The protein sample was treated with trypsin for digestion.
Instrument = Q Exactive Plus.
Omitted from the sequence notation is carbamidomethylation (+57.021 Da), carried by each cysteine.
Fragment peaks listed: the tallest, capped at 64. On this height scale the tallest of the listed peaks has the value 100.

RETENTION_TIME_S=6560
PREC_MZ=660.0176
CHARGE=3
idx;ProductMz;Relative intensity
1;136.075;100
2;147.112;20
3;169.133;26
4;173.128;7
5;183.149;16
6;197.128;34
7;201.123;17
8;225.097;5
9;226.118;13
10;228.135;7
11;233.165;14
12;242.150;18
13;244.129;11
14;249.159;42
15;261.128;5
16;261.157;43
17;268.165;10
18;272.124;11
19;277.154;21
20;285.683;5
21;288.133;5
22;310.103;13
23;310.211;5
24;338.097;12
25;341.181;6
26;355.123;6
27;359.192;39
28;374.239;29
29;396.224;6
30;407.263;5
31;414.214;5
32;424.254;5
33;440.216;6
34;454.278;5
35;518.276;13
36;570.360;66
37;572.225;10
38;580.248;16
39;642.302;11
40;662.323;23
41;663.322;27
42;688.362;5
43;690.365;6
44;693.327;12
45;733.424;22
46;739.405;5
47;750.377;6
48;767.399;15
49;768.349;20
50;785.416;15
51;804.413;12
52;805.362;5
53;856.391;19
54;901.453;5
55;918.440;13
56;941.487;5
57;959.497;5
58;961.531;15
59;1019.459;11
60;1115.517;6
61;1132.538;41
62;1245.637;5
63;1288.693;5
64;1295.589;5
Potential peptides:
  IYYIHNNVDIYPVINK | very high, 99%
Mods: none | Taxon: Plasmodium berghei | Measured neutral mass: 1977.031 Da | Residues the ladder does not order: I1-Y2, I4-H5, P12-V13
Fragment annotation: 147.11 -> y1+, 261.16 -> y2+, 374.24 -> y3+, 570.36 -> y5+, 285.68 -> y5++, 733.42 -> y6+, 961.53 -> y8+, 1288.69 -> y11+, 277.15 -> b2+, 440.22 -> b3+, 690.37 -> b5+, 804.41 -> b6+, 918.44 -> b7+, 1132.54 -> b9+, 1245.64 -> b10+, 244.13 -> y2-NH3+, 1115.52 -> b9-NH3+, 249.16 -> a2+, 169.13 -> int PV-CO, 197.13 -> int PV, 228.14 -> int IN, 310.21 -> int PVI, 414.21 -> int YIH, 424.25 -> int PVIN, 136.08 -> imm(Y)